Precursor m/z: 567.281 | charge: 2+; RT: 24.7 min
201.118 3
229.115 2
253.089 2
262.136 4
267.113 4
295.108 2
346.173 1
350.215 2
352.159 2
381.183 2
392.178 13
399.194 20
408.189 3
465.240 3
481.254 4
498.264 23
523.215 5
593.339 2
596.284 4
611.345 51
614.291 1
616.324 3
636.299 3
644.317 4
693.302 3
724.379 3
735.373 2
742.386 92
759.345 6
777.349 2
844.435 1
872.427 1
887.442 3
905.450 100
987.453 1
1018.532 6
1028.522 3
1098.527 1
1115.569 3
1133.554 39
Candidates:
1. DLYMIVHDK - near certain, 99%
Modifications: none
Chemical formula: C51H80N12O15S
Theoretical neutral mass: 1132.5587 Da
Matched intensity: 93%
Bonds covered: 8 of 8
Annotated peaks:
ion	m/z
y2	262.14
y3	399.19
y4	498.26
y5	611.35
y6	742.39
y7	905.45
y8	1018.53
b2	229.12
b3	392.18
b4	523.22
b5	636.30
b6	735.37
b7	872.43
b8	987.45
y3-H2O	381.18
y5-H2O	593.34
y6-H2O	724.38
y7-H2O	887.44
a2	201.12
a7	844.44
precursor	1133.55
internal HD	253.09
internal YM-CO	267.11
internal YM	295.11
internal IVH	350.22
internal VHD	352.16
internal LYM	408.19
internal IVHD	465.24
internal MIVH	481.25

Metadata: The analysed material came from Periconia digitata. Sample conditions: strain: Y3 (CNCM I-4278); material: mycelium. Protease: trypsin. The spectra were recorded on timsTOF Pro.